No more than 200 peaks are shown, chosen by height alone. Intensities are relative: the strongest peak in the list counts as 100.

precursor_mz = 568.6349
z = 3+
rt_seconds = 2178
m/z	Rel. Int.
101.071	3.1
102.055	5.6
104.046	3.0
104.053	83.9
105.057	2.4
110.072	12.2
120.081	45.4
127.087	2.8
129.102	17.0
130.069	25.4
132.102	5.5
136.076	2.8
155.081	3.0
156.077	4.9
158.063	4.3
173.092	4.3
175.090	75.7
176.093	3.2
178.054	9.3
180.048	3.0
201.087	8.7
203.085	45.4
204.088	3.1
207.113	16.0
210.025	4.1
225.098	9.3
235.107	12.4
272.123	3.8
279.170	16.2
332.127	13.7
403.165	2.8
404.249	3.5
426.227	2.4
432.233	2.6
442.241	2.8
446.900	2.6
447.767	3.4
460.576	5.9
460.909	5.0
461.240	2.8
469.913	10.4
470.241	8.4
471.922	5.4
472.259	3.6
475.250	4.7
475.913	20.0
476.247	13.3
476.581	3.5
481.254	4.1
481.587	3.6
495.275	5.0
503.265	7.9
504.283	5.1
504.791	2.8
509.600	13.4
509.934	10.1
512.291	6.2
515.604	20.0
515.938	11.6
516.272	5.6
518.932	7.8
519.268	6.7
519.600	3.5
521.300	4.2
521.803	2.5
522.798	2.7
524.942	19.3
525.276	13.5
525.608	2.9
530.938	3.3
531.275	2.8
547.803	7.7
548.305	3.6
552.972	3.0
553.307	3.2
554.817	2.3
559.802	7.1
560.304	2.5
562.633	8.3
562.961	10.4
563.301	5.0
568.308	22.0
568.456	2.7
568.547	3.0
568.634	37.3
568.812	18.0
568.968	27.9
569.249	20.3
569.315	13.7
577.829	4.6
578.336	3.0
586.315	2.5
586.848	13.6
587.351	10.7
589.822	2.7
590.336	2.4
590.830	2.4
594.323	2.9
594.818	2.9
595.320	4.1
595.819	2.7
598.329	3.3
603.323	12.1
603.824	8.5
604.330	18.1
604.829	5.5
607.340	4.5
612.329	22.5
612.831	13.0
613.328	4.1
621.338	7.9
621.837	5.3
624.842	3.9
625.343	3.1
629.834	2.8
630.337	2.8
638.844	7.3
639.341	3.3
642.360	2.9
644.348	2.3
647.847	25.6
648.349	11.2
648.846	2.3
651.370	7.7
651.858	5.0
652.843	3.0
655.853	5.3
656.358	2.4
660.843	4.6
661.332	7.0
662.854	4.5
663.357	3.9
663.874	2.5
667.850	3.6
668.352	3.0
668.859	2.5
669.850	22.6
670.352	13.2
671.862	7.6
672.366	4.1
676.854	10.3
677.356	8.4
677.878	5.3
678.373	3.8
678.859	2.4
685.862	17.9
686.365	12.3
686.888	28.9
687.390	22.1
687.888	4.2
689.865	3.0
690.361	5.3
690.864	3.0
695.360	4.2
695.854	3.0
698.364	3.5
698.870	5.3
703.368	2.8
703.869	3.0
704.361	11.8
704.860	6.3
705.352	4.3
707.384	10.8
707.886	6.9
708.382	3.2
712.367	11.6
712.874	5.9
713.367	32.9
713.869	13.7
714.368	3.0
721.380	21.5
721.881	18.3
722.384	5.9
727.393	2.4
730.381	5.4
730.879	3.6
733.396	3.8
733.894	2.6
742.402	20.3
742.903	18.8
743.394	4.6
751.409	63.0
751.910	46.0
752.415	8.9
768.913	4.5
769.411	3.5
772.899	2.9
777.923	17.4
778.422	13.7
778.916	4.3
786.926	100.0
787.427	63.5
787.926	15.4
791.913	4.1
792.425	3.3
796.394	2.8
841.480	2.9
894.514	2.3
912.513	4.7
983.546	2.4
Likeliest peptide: MAEAEKRVKASHSFL
How sure: 0.99
Competing matches: none
Mods: none; Cleavages seen: 11 of 14; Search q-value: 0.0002; From protein: Beta-soluble NSF attachment protein (NAPB, Q9H115); Location: 14-28; Taxon: Homo sapiens; Residues the ladder does not order: R7-K9, A10-S11
Peak annotations: 102.055 [immonium E], 104.053 [immonium M], 105.057 [immonium M+i], 110.072 [immonium H], 120.081 [immonium F], 132.102 [y1], 173.092 [int. AE-28], 175.090 [a2], 176.093 [a2+i], 201.087 [int. AE], 203.085 [b2], 204.088 [b2+i], 207.113 [int. SF-28], 225.098 [int. SH], 235.107 [int. SF], 272.123 [int. AEA], 279.170 [y2], 332.127 [b3], 403.165 [b4], 503.265 [y4], 522.798 [y9(2+)], 562.633 [p-18(3+)], 562.961 [p-17(3+)], 563.301 [p-17(3+)+i], 568.634 [p(3+)], 568.968 [p(3+)+i], 586.848 [y10(2+)], 587.351 [y10(2+)+i], 642.360 [y11-18(2+)], 651.370 [y11(2+)], 660.843 [b12-18(2+)], 661.332 [y6], 669.850 [b12(2+)], 670.352 [b12(2+)+i], 677.878 [y12-18(2+)], 686.888 [y12(2+)], 687.390 [y12(2+)+i], 687.888 [y12(2+)+2i], 704.361 [b13-18(2+)], 704.860 [b13-18(2+)+i], 713.367 [b13(2+)], 713.869 [b13(2+)+i], 714.368 [b13(2+)+2i], 742.402 [y13-18(2+)], 742.903 [y13-18(2+)+i], 751.409 [y13(2+)], 751.910 [y13(2+)+i], 752.415 [y13(2+)+2i], 777.923 [y14-18(2+)], 778.422 [y14-18(2+)+i], 786.926 [y14(2+)], 787.427 [y14(2+)+i], 787.926 [y14(2+)+2i]

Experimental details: Taxon: Homo sapiens. Experimental condition: material: prefrontal cortex, sarkosyl-insoluble filament extract; clinical group: FTLD-TDP type C; extract: sarkosyl-insoluble, chymotrypsin digest; fraction: 4. The protein sample was treated with chymotrypsin for digestion. The measurements used Q Exactive Plus as the mass spectrometer and HCD for fragmentation.